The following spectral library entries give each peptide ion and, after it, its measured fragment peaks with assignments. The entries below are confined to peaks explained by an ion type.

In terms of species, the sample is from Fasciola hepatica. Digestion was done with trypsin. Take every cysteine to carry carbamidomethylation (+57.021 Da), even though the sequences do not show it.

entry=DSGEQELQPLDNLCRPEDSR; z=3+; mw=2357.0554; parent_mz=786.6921
[203.066,30] b2;[242.079,64] b3-H2O;
[258.107,39] EQ internal;[260.088,30] b3;
[262.152,229] y2;[361.135,28] a4;
[371.118,45] b4-H2O;[389.131,107] b4;
[499.174,30] b5-H2O;[517.195,56] b5;
[628.215,111] b6-H2O;[646.223,98] b6;
[719.344,41] y18^3;[741.297,30] b7-H2O;
[742.275,33] b7-NH3;[780.691,39] parent-H2O^3;
[781.025,61] parent-NH3^3;[791.371,30] y13-H2O^2;
[856.938,124] y14^2;[869.353,28] b8-H2O;
[869.382,28] b15-H2O^2;[870.338,42] b8-NH3;
[887.372,128] b8;[912.937,28] y15-NH3^2;
[921.448,183] y15^2;[976.963,61] y16-NH3^2;
[985.478,189] y16^2;[1078.496,28] y18^2;
[1146.539,92] y9;[1244.519,26] y10-NH3;
[1261.553,53] y10;[1454.665,36] y12-NH3;
[1471.696,999] y12;[1582.729,161] y13-NH3;
[1599.741,440] y13;[1712.823,430] y14
//
Conf.: 99%

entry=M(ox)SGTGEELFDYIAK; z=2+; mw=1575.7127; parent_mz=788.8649
[129.104,56] y1-H2O;[147.113,34] y1;
[207.083,53] a2;[218.150,162] y2;
[235.076,241] b2;[292.093,93] b3;
[331.235,118] y3;[375.131,103] b4-H2O;
[393.138,83] b4;[494.292,109] y4;
[561.204,34] b6-H2O;[579.207,71] b6;
[609.329,117] y5;[780.360,92] parent-NH3^2;
[803.335,44] b8-H2O;[869.467,137] y7;
[998.510,192] y8;[1065.407,40] b10-H2O;
[1127.559,165] y9;[1184.593,334] y10;
[1228.475,39] b11-H2O;[1285.617,140] y11;
[1324.636,36] y12-H2O;[1342.668,84] y12;
[1359.602,37] b12;[1411.686,36] y13-H2O;
[1429.687,81] y13;[1576.722,999] parent
//
Conf.: 99%

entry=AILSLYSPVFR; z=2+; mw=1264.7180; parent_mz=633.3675
[120.079,147] immonium F;[157.136,209] a2;
[385.244,147] b4;[518.306,147] y4;
[605.341,392] y5;[768.401,999] y6;
[968.519,904] y8;[1081.606,148] y9
//
Conf.: 99%